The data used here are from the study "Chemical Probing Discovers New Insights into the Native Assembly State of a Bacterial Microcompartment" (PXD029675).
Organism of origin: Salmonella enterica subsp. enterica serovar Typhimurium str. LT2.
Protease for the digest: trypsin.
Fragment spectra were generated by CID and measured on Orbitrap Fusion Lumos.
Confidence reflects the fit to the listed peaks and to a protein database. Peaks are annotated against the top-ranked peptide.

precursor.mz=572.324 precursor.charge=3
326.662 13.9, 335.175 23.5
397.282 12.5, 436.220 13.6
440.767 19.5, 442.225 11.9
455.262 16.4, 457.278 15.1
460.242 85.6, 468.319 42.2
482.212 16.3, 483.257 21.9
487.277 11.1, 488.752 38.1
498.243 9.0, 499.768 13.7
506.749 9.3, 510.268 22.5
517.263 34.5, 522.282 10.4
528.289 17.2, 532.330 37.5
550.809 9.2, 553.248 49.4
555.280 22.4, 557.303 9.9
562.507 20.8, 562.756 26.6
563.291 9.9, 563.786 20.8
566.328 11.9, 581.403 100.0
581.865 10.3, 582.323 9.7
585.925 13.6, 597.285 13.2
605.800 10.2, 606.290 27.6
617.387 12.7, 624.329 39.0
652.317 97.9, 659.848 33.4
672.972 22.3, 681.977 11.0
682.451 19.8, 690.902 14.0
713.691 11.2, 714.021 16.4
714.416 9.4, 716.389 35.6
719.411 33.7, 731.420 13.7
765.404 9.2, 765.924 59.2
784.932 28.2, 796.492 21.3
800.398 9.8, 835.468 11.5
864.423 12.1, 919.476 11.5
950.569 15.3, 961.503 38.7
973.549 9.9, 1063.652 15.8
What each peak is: [(335.175, "y3 +GMK"), (482.212, "y4 +M(+15.99)"), (553.248, "y5 +A"), (652.317, "y6 +V"), (326.662, "y6++"), (765.404, "y7 +I"), (919.476, "y9 +PG"), (460.242, "y9++"), (488.752, "y10++ +G"), (517.263, "y11++ +G"), (624.329, "y13++ +IT"), (659.848, "y14++ +A"), (716.389, "y15++ +L"), (765.924, "y16++ +V"), (397.282, "b4"), (468.319, "b5 +A"), (581.403, "b6 +I"), (682.451, "b7 +T"), (796.492, "b9 +GG"), (950.569, "b11 +PG"), (1063.652, "b12 +I")]
Best candidate: IAVLAITGGPGIVAM(+15.99)GMK [65%]; alternatively IAVLAITGGPGIVSMGMK [30%]
Different peptides fit this precursor.
Neutral mass: 1713.950 Da